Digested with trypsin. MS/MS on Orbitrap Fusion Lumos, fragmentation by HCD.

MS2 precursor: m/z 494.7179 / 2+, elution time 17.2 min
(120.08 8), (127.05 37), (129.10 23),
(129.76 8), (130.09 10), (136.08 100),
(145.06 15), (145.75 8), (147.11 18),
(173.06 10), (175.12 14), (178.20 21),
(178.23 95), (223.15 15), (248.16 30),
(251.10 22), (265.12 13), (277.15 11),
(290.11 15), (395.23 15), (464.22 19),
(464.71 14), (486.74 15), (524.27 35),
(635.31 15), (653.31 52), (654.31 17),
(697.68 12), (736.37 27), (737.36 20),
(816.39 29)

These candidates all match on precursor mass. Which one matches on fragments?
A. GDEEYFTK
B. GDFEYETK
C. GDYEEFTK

Chosen: C (GDYEEFTK). Count the b and y ions that match: 5 for A, 4 for B and 7 for C.

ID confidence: 0.99
What each peak is:
mz,ion
120.08,imm(F)
129.10,y1-18
130.09,y1-17
136.08,imm(Y)
145.06,a2
147.11,y1
173.06,b2
248.16,y2
395.23,y3
524.27,y4
635.31,y5-18
653.31,y5
816.39,y6